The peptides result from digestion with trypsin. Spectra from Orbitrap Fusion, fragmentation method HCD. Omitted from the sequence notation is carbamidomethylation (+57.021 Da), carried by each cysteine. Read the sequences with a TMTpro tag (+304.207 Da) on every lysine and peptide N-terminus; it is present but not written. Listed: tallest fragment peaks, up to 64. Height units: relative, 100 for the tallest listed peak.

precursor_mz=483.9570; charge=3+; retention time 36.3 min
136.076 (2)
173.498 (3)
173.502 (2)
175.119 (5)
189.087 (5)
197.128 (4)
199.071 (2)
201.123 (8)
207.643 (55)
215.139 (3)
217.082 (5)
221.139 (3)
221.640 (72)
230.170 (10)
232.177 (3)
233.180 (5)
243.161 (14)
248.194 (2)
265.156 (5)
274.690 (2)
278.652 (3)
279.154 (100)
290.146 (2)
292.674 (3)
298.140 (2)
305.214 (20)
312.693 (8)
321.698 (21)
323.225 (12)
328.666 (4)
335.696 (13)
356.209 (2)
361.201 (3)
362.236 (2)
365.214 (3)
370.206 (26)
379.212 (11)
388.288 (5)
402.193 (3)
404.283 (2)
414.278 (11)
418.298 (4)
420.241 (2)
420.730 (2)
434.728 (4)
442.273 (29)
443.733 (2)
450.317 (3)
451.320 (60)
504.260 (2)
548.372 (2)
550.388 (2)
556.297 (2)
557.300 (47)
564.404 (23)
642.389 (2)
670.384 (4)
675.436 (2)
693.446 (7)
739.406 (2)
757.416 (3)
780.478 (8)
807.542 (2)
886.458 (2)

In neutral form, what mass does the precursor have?
1448.849 Da, obtained as 3 × (m/z − 1.00728).

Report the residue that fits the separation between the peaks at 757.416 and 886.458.
Gap 129.042: glutamate (E), residue mass 129.043.

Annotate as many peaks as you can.
189.087 is int. SE-CO, 199.071 is int. SE-H2O, 201.123 is int. LS, 217.082 is int. SE, 221.640 is b1++, 279.154 is b2++, 305.214 is cleaved tag, 335.696 is b3++, 370.206 is b4-H2O++, 379.212 is b4++, 414.278 is a1, 434.728 is b5-H2O++, 442.273 is b1, 443.733 is b5++, 451.320 is y1, 557.300 is b2, 564.404 is y2, 642.389 is a3, 670.384 is b3, 675.436 is y3-H2O, 693.446 is y3, 739.406 is b4-H2O, 757.416 is b4, 780.478 is y4, 886.458 is b5

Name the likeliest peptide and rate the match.
#1 HDLSELK (confidence 99%)